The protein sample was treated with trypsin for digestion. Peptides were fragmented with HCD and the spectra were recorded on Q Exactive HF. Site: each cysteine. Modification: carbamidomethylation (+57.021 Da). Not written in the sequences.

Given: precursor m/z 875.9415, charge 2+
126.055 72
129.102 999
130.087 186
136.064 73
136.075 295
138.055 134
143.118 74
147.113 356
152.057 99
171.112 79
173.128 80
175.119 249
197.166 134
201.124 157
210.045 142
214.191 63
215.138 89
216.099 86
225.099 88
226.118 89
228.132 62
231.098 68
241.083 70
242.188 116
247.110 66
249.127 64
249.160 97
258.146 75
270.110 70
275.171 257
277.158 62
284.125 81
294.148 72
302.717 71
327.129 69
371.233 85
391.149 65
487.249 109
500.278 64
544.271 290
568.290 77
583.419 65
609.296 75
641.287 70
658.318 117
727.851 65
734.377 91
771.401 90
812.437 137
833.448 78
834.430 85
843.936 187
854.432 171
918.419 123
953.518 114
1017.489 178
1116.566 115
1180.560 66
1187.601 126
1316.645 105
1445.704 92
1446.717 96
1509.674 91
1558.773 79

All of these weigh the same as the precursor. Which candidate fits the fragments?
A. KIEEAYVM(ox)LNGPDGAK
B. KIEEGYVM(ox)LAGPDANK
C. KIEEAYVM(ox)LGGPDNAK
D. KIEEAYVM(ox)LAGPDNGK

A
Matched b and y ion counts: 15 for A, 6 for B, 13 for C and 12 for D.

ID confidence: 99%
Fragment matches: 129.102 y1-H2O | 130.087 y1-NH3 | 136.075 imm. Y | 147.113 y1 | 201.124 y2-NH3 | 214.191 a2 | 242.188 b2 | 258.146 y3-NH3 | 270.110 internal GPD | 275.171 y3 | 327.129 internal GPDG | 371.233 b3 | 487.249 y5 | 500.278 b4 | 544.271 y6 | 641.287 y7-NH3 | 658.318 y7 | 734.377 b6 | 771.401 y8 | 833.448 b7 | 843.936 precursor-CH4SO²⁺ | 854.432 y9-CH4SO | 918.419 y9 | 1017.489 y10 | 1116.566 y11-CH4SO | 1180.560 y11 | 1187.601 y12-CH4SO | 1316.645 y13-CH4SO | 1509.674 y14 | 1558.773 y15-CH4SO